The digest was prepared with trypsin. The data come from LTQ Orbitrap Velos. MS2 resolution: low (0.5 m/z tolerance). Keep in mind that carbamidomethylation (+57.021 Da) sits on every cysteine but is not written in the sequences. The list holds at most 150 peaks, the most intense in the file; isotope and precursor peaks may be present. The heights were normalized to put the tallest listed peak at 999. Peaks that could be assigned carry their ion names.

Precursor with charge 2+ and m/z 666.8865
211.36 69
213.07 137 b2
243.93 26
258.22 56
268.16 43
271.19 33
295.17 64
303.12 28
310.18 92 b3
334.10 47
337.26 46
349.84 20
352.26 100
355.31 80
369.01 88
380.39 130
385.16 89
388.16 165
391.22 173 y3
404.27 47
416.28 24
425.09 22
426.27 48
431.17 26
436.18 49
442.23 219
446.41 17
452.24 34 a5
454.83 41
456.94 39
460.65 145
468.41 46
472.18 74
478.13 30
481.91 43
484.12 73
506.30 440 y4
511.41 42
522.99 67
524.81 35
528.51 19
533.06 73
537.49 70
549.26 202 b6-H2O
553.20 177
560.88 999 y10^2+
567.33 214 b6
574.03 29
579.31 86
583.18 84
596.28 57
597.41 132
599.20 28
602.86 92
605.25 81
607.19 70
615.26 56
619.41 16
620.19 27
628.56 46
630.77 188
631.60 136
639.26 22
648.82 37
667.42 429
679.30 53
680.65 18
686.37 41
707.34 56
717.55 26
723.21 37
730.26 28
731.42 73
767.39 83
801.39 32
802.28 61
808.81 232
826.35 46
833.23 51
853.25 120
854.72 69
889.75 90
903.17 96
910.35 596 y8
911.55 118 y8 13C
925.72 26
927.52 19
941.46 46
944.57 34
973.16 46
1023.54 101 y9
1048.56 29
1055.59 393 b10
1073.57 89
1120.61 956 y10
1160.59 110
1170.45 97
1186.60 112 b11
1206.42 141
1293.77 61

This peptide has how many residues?
It has 12 residues.

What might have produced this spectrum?
VLPLGSLFDLMK
Confidence in the match: 99%
Other possibilities: none

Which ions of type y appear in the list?
y3, y4, y8, y9 and y10.

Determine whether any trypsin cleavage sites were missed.
No.

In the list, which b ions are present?
b2, b3, b6, b10 and b11.

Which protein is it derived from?
GTPase Der (CGC20_4715, A0A504XTA8), residues 80 to 91 (other genes whose proteins hold it: 1).